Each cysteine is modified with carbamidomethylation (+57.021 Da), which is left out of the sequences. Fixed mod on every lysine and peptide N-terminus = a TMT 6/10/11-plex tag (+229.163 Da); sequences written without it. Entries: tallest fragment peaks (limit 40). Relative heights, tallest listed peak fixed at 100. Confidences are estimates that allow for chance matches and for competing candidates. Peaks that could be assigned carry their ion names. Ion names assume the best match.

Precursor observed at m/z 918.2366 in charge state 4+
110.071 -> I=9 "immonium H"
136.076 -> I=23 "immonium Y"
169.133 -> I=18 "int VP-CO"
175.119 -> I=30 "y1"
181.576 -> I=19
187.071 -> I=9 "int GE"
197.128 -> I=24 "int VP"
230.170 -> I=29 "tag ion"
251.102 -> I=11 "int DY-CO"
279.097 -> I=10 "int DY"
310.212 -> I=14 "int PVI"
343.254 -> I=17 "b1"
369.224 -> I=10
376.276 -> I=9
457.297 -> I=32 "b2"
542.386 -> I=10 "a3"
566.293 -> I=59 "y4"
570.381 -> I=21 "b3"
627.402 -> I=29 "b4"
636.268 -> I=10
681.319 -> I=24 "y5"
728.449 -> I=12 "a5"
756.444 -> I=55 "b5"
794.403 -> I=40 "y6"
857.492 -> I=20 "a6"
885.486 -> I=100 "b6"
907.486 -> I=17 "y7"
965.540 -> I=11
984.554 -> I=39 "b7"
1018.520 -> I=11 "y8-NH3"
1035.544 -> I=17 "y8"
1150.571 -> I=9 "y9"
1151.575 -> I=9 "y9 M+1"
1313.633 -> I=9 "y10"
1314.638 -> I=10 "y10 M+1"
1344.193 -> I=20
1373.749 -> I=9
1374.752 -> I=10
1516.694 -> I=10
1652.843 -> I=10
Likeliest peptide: LNLGEEVPVIIHRDNIISDYDQIIDYVER, high
PTMs: only the fixed ones
Precursor error: -2.2 ppm
Intensity explained: 86%
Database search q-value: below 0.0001
Protein match: Ganglioside-induced differentiation-associated protein 1-like 1 (Gdap1l1, Q8VE33)
Protein positions: 95-123
Measured neutral mass: 3668.917 Da

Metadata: The analysed material came from Mus musculus. The study asks how loss of the kinases NDR1 and NDR2 in neurons affects brain proteostasis, endocytosis and autophagy. Hippocampi from five neuron-specific Ndr1/2 double knockout mice and five control littermates at postnatal day 20 were TMT 10-plex labelled and analysed for total proteome and phosphoproteome. Only two runs are deposited: one high-pH fraction of the total proteome acquired with two fragmentation methods. Sample conditions: strain: C57BL/6J background; material: hippocampus; time: postnatal day 20; extract: total proteome (phospho-enrichment flow-through), high-pH reversed-phase fraction; tmt mix: 5 control and 5 Ndr1/2 double knockout hippocampi; fraction: high-pH fraction 4. The proteins had been digested by trypsin. Spectra were recorded on Orbitrap Eclipse using HCD fragmentation.